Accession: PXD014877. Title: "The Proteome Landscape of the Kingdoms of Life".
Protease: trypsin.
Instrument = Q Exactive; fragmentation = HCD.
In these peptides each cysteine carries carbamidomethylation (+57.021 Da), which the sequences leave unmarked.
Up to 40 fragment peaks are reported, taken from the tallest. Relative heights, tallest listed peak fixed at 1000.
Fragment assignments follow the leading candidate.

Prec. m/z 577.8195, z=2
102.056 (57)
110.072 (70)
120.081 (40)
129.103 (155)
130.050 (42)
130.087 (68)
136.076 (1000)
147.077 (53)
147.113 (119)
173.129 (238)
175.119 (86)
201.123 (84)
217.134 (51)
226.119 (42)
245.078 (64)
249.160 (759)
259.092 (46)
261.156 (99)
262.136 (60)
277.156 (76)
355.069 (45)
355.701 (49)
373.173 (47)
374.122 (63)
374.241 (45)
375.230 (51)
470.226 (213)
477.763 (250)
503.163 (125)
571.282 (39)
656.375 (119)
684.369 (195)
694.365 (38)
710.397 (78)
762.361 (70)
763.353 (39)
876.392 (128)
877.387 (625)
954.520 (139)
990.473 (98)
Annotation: 147.113 = y1, 261.156 = y2, 374.241 = y3, 710.397 = y6, 355.701 = y6^2+, 954.520 = y8, 477.763 = y8^2+, 201.123 = b2, 129.103 = y1-18, 130.087 = y1-17, 173.129 = a2, 694.365 = int(PFHQAL), 110.072 = Imm-H, 120.081 = Imm-F
Peptide: TVPFHQALNK
ID confidence: 99%
Modifications: none
Elemental formula: C53H83N15O14
Monoisotopic mass: 1153.6244 Da
Precursor error: +0.0 ppm
Matched intensity: 26%
Cleavages seen: 5 of 9
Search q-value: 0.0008
Protein: Sugar phosphate phosphatase (CCDC170, A0A8V0XT60)
Specificity: one end was not made by the enzyme